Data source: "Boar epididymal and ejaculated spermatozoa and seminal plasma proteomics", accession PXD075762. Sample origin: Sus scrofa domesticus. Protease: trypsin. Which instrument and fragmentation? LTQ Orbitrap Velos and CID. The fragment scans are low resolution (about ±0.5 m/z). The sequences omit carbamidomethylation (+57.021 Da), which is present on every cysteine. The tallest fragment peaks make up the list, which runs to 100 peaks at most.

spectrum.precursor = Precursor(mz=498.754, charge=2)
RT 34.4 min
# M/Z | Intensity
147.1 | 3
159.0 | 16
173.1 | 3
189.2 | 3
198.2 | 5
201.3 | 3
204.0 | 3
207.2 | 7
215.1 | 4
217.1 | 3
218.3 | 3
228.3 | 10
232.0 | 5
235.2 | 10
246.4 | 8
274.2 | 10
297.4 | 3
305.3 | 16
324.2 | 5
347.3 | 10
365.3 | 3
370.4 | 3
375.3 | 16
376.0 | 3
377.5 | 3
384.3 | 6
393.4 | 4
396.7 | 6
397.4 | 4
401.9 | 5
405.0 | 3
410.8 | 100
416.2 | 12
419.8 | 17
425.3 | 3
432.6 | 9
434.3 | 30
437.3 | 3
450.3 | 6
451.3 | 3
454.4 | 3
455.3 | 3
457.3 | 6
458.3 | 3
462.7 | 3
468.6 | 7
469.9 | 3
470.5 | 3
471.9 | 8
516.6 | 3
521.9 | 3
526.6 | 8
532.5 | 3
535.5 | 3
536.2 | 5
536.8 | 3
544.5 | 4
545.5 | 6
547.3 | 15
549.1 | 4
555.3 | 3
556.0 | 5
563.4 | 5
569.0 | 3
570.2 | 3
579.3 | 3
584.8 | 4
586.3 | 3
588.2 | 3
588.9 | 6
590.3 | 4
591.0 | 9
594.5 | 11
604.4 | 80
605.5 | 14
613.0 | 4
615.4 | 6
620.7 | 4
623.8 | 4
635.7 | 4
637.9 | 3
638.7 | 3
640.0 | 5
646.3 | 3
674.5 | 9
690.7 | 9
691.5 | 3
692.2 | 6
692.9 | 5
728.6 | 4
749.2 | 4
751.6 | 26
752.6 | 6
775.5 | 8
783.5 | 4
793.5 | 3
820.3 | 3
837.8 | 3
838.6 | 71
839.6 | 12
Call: SASFGLETGK
Est. probability: 99%
Calculated mass: 995.4924 Da
Share of listed intensity explained: 58%
Bond coverage: 7 of 9
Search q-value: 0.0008
Order not shown by the fragments: S1-A2, G9-K10
Fragment assignments: y3 (305.3) | y4 (434.3) | y5 (547.3) | y5^2 (274.2) | y6 (604.4) | y7 (751.6) | y8 (838.6) | y8^2 (419.8) | b2 (159.0) | b3 (246.4) | b4 (393.4) | b5 (450.3) | b6 (563.4) | b8 (793.5) | y8-H2O^2 (410.8) | b3-H2O (228.3) | b4-H2O (375.3) | b7-H2O (674.5) | b8-H2O (775.5) | a4 (365.3) | y6 13C (605.5) | y7 13C (752.6) | y8 13C (839.6)